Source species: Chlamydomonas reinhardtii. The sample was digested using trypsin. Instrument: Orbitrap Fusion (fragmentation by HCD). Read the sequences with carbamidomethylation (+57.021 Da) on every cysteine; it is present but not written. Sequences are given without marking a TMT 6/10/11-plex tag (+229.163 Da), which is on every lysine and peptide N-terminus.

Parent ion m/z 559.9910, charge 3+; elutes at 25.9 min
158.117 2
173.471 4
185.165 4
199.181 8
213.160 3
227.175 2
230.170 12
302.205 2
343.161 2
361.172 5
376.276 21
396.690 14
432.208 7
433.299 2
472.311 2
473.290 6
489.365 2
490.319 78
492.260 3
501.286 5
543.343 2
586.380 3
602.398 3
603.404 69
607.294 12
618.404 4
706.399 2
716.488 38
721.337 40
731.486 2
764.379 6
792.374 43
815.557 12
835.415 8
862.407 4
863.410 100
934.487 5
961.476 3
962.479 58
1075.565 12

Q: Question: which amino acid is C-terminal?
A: Residue: lysine (K).

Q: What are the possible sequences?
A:
* FDDNAAVIINK | very strong

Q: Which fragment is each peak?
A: 185.17: internal-VI-CO | 199.18: internal-II-CO | 213.16: internal-VI | 227.18: internal-II | 230.17: cleaved tag | 302.21: y3²⁺ | 376.28: y1 | 472.31: y2-H2O | 473.29: y2-NH3 | 490.32: y2 | 586.38: y3-NH3 | 603.40: y3 | 607.29: b3 | 716.49: y4 | 721.34: b4 | 764.38: a5 | 792.37: b5 | 815.56: y5 | 835.42: a6 | 863.41: b6 | 934.49: a7 | 962.48: b7 | 1075.57: b8

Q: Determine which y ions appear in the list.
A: y1, y2, y3, y4 and y5.

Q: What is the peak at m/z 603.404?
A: The m/z 603.404 peak is y3, meaning the last 3 residues (INK), charge 1+.

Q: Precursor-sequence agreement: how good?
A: Theoretical m/z = 559.9907, thus error = +0.5 ppm.

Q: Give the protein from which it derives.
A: Large ribosomal subunit protein uL14c (rpl14, P11094), residues 79 to 89.